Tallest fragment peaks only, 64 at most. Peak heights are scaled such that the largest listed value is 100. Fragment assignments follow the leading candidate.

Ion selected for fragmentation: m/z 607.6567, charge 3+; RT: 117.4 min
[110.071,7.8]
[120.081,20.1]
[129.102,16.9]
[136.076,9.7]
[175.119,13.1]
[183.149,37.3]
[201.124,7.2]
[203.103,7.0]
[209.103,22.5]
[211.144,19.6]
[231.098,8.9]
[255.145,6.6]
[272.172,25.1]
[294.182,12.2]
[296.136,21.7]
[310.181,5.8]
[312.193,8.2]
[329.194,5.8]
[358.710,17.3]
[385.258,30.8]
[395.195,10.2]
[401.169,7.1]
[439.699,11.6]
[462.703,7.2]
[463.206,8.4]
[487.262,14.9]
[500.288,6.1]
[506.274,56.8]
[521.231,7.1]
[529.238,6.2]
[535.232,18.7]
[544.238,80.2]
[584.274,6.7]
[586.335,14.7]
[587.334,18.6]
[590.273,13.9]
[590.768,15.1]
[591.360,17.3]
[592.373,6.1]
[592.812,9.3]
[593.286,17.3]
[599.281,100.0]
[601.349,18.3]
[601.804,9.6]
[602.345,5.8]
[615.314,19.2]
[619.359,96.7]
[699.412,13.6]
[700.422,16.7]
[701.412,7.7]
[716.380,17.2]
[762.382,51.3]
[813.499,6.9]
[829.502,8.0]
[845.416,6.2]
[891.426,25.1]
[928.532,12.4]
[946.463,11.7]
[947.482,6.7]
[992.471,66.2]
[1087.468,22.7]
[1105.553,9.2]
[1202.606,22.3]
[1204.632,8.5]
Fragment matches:
619.359 → b6
992.471 → y8
506.274 → b5
762.382 → y6
183.149 → internal PI-CO
385.258 → y3
891.426 → y7
272.172 → y2
209.103 → b2
1202.606 → y10
296.136 → b3
120.081 → Imm-F
211.144 → internal PI
615.314 → y5
601.349 → b6-H2O
591.360 → a6
358.710 → b7^2
593.286 → y10-NH3^2
175.119 → y1
294.182 → internal PIT-H2O
601.804 → y10^2
592.812 → y10-H2O^2
1105.553 → y9
231.098 → internal TE
312.193 → internal PIT
829.502 → b8
110.071 → Imm-H
203.103 → internal TE-CO
255.145 → y2-NH3
500.288 → y4
310.181 → b6^2
Peptide call: HASPILPITEFS(fo)DIPR
ID confidence: 0.90
Chemical formula: C83H129N21O25 | Calculated mass: 1819.9468 Da | Error: +0.8 ppm | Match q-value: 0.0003 | Source protein: Lamina-associated polypeptide 2, isoforms beta/gamma (TMPO, P42167) | Residues: 304-319 | Protein's organism: Homo sapiens | Observed mass: 1819.948 Da

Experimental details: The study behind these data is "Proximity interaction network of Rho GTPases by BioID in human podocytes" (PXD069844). Organism: Homo sapiens. Recorded for this sample: material: immortalized podocytes, streptavidin pulldown; treatment: BioID bait Cdc42; genotype: wild type. Cleaved with trypsin. The data come from Orbitrap Fusion.